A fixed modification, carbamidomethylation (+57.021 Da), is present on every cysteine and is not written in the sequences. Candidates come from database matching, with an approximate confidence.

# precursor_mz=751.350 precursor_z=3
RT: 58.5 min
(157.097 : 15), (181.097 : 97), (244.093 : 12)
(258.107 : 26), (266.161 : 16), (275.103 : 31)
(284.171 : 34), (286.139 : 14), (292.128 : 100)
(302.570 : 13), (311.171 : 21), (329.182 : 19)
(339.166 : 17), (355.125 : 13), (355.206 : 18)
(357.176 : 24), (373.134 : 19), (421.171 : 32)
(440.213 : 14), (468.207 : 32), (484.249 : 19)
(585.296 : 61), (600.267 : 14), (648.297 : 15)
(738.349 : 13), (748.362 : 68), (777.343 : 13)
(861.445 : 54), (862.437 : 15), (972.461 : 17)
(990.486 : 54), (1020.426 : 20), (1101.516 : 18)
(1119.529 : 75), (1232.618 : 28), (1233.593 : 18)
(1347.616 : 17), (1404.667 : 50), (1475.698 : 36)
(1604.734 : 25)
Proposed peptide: YQEAGVEAGDIEELYTEAHK (confident, 99%)
Monoisotopic mass: 2251.0281 Da | Backbone bonds with an ion: 14 of 19 | Protein: Large ribosomal subunit protein uL18 C-terminal eukaryotes domain-containing protein (ASPBRDRAFT_205847, A0A1L9UQ42) | Protein's organism: Aspergillus brasiliensis
Ion assignments: 292.128 is b2, 1119.529 is y9, 748.362 is y6, 585.296 is y5, 861.445 is y7, 990.486 is y8, 1404.667 is y12, 1475.698 is y13, 284.171 is y2, 421.171 is b3, 275.103 is b2-NH3, 1232.618 is y10, 258.107 is internal QE, 1604.734 is y14, 357.176 is internal EAGV, 1020.426 is b10, 373.134 is internal EAGD, 484.249 is y4, 1101.516 is y9-H2O, 355.206 is y3, 266.161 is y2-H2O, 157.097 is internal GV, 648.297 is b6, 286.139 is internal GVE, 777.343 is b7, 738.349 is y13(2+), 244.093 is internal AGD

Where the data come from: Taxonomy: Aspergillus brasiliensis CBS 101740. The sample was digested using trypsin. Acquisition was done on Q Exactive HF.